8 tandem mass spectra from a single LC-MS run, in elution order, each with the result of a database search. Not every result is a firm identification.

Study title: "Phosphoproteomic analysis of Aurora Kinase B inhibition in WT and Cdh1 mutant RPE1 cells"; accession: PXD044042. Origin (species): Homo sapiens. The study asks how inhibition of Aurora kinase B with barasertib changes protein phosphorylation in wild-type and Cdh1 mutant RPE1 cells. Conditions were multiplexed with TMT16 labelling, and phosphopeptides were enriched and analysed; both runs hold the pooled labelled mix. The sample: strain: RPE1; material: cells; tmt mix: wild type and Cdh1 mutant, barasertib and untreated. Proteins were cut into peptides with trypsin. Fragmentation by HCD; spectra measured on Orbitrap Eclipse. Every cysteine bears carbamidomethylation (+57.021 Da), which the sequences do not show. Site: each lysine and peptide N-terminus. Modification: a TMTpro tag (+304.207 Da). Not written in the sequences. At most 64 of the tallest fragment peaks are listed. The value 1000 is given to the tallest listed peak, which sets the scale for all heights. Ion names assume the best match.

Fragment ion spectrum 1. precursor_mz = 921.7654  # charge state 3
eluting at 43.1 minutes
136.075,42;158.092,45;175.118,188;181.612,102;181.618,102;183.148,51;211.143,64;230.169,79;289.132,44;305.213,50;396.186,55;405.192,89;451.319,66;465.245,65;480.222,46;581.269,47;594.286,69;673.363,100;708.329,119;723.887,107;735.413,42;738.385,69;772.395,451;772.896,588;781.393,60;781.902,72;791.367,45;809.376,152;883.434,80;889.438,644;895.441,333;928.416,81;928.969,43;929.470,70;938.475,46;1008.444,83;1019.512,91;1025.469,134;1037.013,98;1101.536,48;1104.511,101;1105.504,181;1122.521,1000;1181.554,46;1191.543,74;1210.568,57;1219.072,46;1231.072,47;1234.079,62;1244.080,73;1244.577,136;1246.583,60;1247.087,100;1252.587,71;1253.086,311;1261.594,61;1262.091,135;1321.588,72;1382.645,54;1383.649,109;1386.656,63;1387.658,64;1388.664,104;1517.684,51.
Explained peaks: 175.118 -> y1 +R, 480.222 -> y4 +SSM, 581.269 -> y5 +T, 928.416 -> y8 +PSY, 1025.469 -> y9 +P, 1122.521 -> y10 +P, 465.245 -> b1 +C, 594.286 -> b2 +E, 708.329 -> b3 +N, 809.376 -> b4 +T, 1019.512 -> b6 +PL, 673.363 -> b9^2+ +IGR, 158.092 -> y1-17, 289.132 -> y2-17, 1008.444 -> y9-17, 1104.511 -> y10-18, 1105.504 -> y10-17, 1191.543 -> y11-98, 928.969 -> y17-98^2+, 791.367 -> b4-18, 772.395 -> b11-98^2+, 183.148 -> int(PL-28), 211.143 -> int(PL), 136.075 -> immonium Y, 305.213 -> tag ion, 772.896 -> b11-98^2+ iso1, 929.470 -> y17-98^2+ iso1
Suggested sequence: CENTPLIGRES(ph)PPPSYTSSMR
Est. probability: 0.99
Chemical formula: C107[13C]7H185N30[15N]2O41PS2
Precursor mass error: +0.5 ppm
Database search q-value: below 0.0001
Neutral mass: 2762.274 Da
Residues the ladder does not order: P5-L6, I7-R9, E10-S11, P14-Y16, S18-M20

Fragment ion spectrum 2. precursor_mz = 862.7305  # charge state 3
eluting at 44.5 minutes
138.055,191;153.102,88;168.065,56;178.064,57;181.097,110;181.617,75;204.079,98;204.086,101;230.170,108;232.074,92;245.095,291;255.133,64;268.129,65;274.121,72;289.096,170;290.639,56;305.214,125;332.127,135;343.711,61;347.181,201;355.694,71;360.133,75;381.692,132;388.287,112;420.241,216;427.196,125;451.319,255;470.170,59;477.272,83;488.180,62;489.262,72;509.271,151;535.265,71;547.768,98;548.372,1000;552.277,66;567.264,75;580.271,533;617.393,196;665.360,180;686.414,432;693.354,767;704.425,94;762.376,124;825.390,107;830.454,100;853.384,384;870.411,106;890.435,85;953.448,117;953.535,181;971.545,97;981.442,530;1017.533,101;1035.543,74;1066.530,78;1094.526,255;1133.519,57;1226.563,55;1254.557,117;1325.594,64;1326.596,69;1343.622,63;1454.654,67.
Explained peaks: 451.319 -> y1 +K, 548.372 -> y2 +P, 1133.519 -> y7, 567.264 -> y7^2+, 420.241 -> b1 +D, 580.271 -> b2 +C, 693.354 -> b3 +L, 853.384 -> b4 +C, 981.442 -> b5 +Q, 1094.526 -> b6 +L, 1254.557 -> b7 +C, 1325.594 -> b8 +A, 617.393 -> y3-98, 704.425 -> y4-98, 1035.543 -> y7-98, 535.265 -> y7-64^2+, 552.277 -> a2, 665.360 -> a3, 825.390 -> a4, 953.448 -> a5, 1066.530 -> a6, 1226.563 -> a7, 204.079 -> int(CA-28), 232.074 -> int(CA), 245.095 -> int(PM(ox)), 274.121 -> int(CL), 289.096 -> int(CQ), 332.127 -> int(PM(ox)S), 360.133 -> int(CAQ), 305.214 -> tag ion, 1326.596 -> b8 iso1
Suggested sequence: DCLCQLCAQPM(ox)SSS(ph)PK
Est. probability: 0.90
Other contenders: DCLCQLCAQPM(ox)SS(ph)SPK [0.05]
The fragments leave the site open.
Chemical formula: C90[13C]14H175N24[15N]4O37PS4
Precursor mass error: +2.0 ppm
Neutral mass: 2585.170 Da
Residues the ladder does not order: P10-S14

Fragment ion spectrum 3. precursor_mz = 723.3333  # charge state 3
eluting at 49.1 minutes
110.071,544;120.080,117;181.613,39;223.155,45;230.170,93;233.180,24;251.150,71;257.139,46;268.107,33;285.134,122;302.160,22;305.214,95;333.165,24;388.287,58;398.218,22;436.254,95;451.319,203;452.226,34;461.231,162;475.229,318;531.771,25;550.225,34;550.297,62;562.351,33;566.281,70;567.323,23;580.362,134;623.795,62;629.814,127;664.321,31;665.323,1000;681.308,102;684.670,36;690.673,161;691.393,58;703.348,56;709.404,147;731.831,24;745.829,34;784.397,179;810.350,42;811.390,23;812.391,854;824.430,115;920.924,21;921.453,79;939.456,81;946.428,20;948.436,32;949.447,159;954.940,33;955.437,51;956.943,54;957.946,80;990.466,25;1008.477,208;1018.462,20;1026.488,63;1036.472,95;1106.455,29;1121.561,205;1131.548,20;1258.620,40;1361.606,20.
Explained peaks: 451.319 -> y1 +K, 580.362 -> y2 +E, 709.404 -> y3 +E, 824.430 -> y4 +D, 939.456 -> y5 +D, 1106.455 -> y6 +S(ph), 436.254 -> b1 +M, 550.297 -> b2 +N, 665.323 -> b3 +D, 812.391 -> b4 +F, 949.447 -> b5 +H, 475.229 -> b5^2+, 531.771 -> b6^2+ +I, 562.351 -> y2-18, 691.393 -> y3-18, 921.453 -> y5-18, 461.231 -> y5-18^2+, 1008.477 -> y6-98, 1121.561 -> y7-98, 1258.620 -> y8-98, 629.814 -> y8-98^2+, 703.348 -> y9-98^2+, 1131.548 -> b7-98, 566.281 -> b7-98^2+, 623.795 -> b8-98^2+, 1361.606 -> b9-98, 681.308 -> b9-98^2+, 745.829 -> b10-98^2+, 810.350 -> b11-98^2+, 784.397 -> a4, 690.673 -> precursor-98^3+, 223.155 -> int(HI-28), 251.150 -> int(HI), 257.139 -> int(FH-28), 285.134 -> int(FH), 398.218 -> int(FHI), 110.071 -> immonium H, 120.080 -> immonium F, 305.214 -> tag ion
Suggested sequence: MNDFHIS(ph)DDEEK
Est. probability: 0.99
Chemical formula: C77[13C]14H141N18[15N]4O34PS
Precursor mass error: -0.4 ppm
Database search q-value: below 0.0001
Neutral mass: 2166.978 Da
Residues the ladder does not order: none

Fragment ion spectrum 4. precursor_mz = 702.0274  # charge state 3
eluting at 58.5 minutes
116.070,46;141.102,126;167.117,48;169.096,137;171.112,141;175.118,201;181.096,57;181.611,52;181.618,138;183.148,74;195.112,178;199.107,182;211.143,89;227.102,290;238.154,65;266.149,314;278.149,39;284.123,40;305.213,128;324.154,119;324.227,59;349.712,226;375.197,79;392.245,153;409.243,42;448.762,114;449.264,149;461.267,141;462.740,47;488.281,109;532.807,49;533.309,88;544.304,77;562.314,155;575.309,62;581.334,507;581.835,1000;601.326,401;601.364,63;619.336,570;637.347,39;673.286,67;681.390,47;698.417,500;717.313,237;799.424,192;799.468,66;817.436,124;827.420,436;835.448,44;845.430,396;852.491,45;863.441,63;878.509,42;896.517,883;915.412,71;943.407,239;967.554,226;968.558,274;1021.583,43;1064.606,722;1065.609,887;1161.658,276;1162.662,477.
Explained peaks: 175.118 -> y1 +R, 375.197 -> y3 +AE, 488.281 -> y4 +L, 601.364 -> y5 +L, 698.417 -> y6 +P, 349.712 -> y6^2+, 799.468 -> y7 +T, 896.517 -> y8 +P, 448.762 -> y8^2+, 967.554 -> y9 +A, 1064.606 -> y10 +P, 532.807 -> y10^2+, 1161.658 -> y11 +P, 581.334 -> y11^2+, 392.245 -> b1 +S, 717.313 -> b4 +S(ph)TG, 943.407 -> b6 +PE, 681.390 -> y6-17, 878.509 -> y8-18, 637.347 -> y12-17^2+, 461.267 -> b2-98, 562.314 -> b3-98, 619.336 -> b4-98, 845.430 -> b6-98, 915.412 -> a6, 141.102 -> int(PA-28), 167.117 -> int(PP-28), 169.096 -> int(PA), 171.112 -> int(PT-28), 181.096 -> int(PT-18), 183.148 -> int(PL-28), 195.112 -> int(PP), 199.107 -> int(PT), 211.143 -> int(PL), 227.102 -> int(PE), 266.149 -> int(PPA), 284.123 -> int(GPE), 324.154 -> int(PEP), 324.227 -> int(PLL), 409.243 -> int(PTPL), 305.213 -> tag ion, 968.558 -> y9 iso1, 1065.609 -> y10 iso1
Suggested sequence: SS(ph)TGPEPPAPTPLLAER
Est. probability: 0.75
Other contenders: SST(ph)GPEPPAPTPLLAER [0.25]
The fragments leave the site open.
Neutral mass: 2103.060 Da

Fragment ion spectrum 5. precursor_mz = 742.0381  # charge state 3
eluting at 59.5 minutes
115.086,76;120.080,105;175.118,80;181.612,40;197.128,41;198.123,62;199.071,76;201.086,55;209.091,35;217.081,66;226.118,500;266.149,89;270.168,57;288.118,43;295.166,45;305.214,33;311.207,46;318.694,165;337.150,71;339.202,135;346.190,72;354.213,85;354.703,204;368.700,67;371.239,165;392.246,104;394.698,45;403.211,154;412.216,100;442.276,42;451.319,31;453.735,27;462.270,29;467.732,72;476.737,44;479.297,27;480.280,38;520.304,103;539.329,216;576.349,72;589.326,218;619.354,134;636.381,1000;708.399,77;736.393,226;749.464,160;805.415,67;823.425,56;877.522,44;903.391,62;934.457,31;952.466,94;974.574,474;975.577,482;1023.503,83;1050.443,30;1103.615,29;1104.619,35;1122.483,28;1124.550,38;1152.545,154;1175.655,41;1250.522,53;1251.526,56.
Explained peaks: 175.118 -> y1 +R, 371.239 -> y3 +PV, 442.276 -> y4 +A, 539.329 -> y5 +P, 270.168 -> y5^2+, 636.381 -> y6 +P, 318.694 -> y6^2+, 749.464 -> y7 +L, 877.522 -> y8 +Q, 974.574 -> y9 +P, 1103.615 -> y10 +E, 392.246 -> b1 +S, 520.304 -> b2 +Q, 1050.443 -> b6, 1250.522 -> b8 +AE, 354.213 -> y3-17, 619.354 -> y6-17, 589.326 -> b3-98, 736.393 -> b4-98, 823.425 -> b5-98, 903.391 -> b5-18, 952.466 -> b6-98, 1023.503 -> b7-98, 1152.545 -> b8-98, 197.128 -> int(PV), 198.123 -> int(PQ-28), 199.071 -> int(SE-18), 201.086 -> int(EA), 217.081 -> int(SE), 226.118 -> int(PQ), 266.149 -> int(PPA), 288.118 -> int(SEA), 339.202 -> int(PQL), 462.270 -> int(PPAPV), 120.080 -> immonium F, 305.214 -> tag ion, 975.577 -> y9 iso1, 1104.619 -> y10 iso1, 1251.526 -> b8 iso1
Suggested sequence: SQS(ph)FSEAEPQLPPAPVR
Est. probability: 0.99
Chemical formula: C89[13C]7H152N23[15N]2O33P
Precursor mass error: +1.2 ppm
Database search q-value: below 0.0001
Neutral mass: 2223.092 Da
Residues the ladder does not order: S3-E6, P15-V16

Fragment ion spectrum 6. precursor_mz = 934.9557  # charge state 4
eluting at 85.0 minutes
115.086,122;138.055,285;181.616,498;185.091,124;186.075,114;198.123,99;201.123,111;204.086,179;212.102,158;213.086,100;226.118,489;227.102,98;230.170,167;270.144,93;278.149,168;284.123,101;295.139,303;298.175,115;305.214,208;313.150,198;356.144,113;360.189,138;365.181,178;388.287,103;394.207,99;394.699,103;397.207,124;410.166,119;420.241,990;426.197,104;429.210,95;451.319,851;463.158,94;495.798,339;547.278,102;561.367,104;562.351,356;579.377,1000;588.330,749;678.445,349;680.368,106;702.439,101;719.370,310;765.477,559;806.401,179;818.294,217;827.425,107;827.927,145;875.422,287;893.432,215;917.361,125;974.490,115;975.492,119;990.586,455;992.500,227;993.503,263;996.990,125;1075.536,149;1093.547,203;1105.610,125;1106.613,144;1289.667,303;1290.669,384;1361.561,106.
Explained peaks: 451.319 -> y1 +K, 579.377 -> y2 +Q, 678.445 -> y3 +V, 765.477 -> y4 +S, 990.586 -> y6 +PQ, 495.798 -> y6^2+, 1105.610 -> y7 +D, 420.241 -> b1 +D, 588.330 -> b3 +PA, 719.370 -> b4 +M, 806.401 -> b5 +S, 893.432 -> b6 +S, 992.500 -> b7 +V, 1093.547 -> b8 +T, 561.367 -> y2-18, 562.351 -> y2-17, 875.422 -> b6-18, 974.490 -> b7-18, 1075.536 -> b8-18, 1289.667 -> b10-98, 185.091 -> int(DP-28), 198.123 -> int(PQ-28), 201.123 -> int(VT), 213.086 -> int(DP), 226.118 -> int(PQ), 227.102 -> int(PE), 295.139 -> int(PQS-18), 313.150 -> int(PQS), 356.144 -> int(PEE), 463.158 -> int(PPTS(ph)), 305.214 -> tag ion, 975.492 -> b7-18 iso1, 993.503 -> b7 iso1, 1106.613 -> y7 iso1, 1290.669 -> b10-98 iso1
Suggested sequence: DPAMSSVTLT(ph)PPTS(ph)PEEVQTVDPQSVQK
Est. probability: 0.70
Other contenders: DPAMSSVTLT(ph)PPT(ph)SPEEVQTVDPQSVQK [0.10]; DPAMSSVTLT(ph)PPTSPEEVQT(ph)VDPQSVQK [0.05]
The fragments leave the site open.
Neutral mass: 3735.794 Da

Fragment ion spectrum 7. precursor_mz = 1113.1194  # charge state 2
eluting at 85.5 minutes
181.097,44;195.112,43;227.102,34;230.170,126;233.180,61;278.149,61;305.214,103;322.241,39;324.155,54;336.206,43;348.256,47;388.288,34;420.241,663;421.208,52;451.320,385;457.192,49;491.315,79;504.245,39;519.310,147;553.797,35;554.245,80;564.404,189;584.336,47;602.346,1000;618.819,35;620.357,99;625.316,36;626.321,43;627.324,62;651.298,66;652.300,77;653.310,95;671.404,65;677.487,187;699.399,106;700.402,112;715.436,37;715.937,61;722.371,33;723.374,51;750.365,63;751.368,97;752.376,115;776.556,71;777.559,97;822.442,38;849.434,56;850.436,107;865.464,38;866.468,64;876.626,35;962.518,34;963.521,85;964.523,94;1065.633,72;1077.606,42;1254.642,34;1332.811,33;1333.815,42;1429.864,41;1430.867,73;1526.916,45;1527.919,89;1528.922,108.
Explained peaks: 451.320 -> y1 +K, 564.404 -> y2 +I, 677.487 -> y3 +L, 776.556 -> y4 +V, 420.241 -> b1 +D, 519.310 -> b2 +V, 620.357 -> b3 +T, 584.336 -> y7-18^2+, 602.346 -> b3-18, 699.399 -> b4-18, 491.315 -> a2, 195.112 -> int(PP), 227.102 -> int(PE), 324.155 -> int(PPE), 421.208 -> int(PPPE), 305.214 -> tag ion
Suggested sequence: DVTPPPET(ph)EVVLIK
Est. probability: 0.50
Other contenders: DVT(ph)PPPETEVVLIK [0.45]
The fragments leave the site open.
Neutral mass: 2224.224 Da

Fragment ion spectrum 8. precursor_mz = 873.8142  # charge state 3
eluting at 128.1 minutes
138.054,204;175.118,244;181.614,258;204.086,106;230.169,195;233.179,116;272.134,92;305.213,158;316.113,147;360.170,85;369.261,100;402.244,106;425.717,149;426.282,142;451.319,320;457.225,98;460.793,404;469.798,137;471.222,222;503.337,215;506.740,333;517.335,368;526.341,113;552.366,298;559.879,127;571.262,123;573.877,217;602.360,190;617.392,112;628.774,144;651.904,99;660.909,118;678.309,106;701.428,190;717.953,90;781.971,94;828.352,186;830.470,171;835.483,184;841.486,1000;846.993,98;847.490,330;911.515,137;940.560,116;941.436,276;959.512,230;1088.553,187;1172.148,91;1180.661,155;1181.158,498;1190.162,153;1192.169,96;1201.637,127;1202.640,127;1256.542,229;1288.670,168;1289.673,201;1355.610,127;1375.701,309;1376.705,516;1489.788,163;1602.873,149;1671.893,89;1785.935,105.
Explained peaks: 175.118 -> y1 +R, 402.244 -> y3 +LN, 602.360 -> y5 +SI, 701.428 -> y6 +V, 830.470 -> y7 +E, 959.512 -> y8 +E, 1088.553 -> y9 +E, 1201.637 -> y10 +L, 1288.670 -> y11 +S, 1375.701 -> y12 +S, 369.261 -> b1^2+ +K, 426.282 -> b2^2+ +N, 272.134 -> y2-17, 460.793 -> b3-98^2+, 517.335 -> b4-98^2+, 573.877 -> b5-98^2+, 617.392 -> b6-98^2+, 660.909 -> b7-98^2+, 781.971 -> b9-98^2+, 305.213 -> tag ion, 1202.640 -> y10 iso1, 1289.673 -> y11 iso1, 1376.705 -> y12 iso1
Suggested sequence: KNS(ph)LISSLEEEVSILNR
Est. probability: 0.98
Chemical formula: C98[13C]14H194N25[15N]4O39P
Precursor mass error: +1.2 ppm
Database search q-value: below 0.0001
Neutral mass: 2618.421 Da
Residues the ladder does not order: S3-I5, S13-I14, L15-N16